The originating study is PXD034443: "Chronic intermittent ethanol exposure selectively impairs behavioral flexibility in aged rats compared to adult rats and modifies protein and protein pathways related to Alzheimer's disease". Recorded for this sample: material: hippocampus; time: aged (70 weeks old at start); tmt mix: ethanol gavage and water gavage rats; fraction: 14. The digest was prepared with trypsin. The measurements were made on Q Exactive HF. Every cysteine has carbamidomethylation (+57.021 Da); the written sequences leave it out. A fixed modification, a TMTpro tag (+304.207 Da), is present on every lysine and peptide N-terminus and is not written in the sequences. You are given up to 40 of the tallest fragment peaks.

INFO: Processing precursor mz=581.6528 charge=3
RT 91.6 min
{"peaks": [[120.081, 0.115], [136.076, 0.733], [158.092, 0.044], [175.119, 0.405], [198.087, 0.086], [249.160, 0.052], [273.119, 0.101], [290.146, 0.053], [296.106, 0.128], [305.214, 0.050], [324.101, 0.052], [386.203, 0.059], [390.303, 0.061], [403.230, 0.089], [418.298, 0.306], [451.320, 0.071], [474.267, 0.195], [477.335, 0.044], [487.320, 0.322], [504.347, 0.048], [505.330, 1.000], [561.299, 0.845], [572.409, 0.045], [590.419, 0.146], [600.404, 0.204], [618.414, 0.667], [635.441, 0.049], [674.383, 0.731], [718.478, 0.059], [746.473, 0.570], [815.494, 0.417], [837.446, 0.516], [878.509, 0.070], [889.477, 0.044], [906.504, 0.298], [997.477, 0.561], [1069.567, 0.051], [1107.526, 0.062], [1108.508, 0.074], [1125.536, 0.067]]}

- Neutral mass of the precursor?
  Subtract 1.00728 from the m/z and multiply the result by 3: 1741.937 Da.

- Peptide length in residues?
  It contains 12 residues.

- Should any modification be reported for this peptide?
  No modifications to list.

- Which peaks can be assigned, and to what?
  175.119: y(1) +R
290.146: y(2) +D
403.230: y(3) +L
474.267: y(4) +A
561.299: y(5) +S
674.383: y(6) +L
837.446: y(7) +Y
997.477: y(8) +C
1125.536: y(9) +Q
418.298: b(1) +L
505.330: b(2) +S
618.414: b(3) +I
746.473: b(4) +Q
906.504: b(5) +C
1069.567: b(6) +Y
158.092: y(1)-NH3
273.119: y(2)-NH3
386.203: y(3)-NH3
1107.526: y(9)-H2O
1108.508: y(9)-NH3
487.320: b(2)-H2O
600.404: b(3)-H2O
889.477: b(5)-NH3
390.303: a(1)
477.335: a(2)
590.419: a(3)
718.478: a(4)
878.509: a(5)
296.106: int(CY-CO)
324.101: int(CY)
136.076: immonium Y
305.214: whole tag

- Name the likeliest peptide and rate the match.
  LSIQCYLSALDR [0.99]

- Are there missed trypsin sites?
  No, none.

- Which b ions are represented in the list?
  b1, b2, b3, b4, b5 and b6.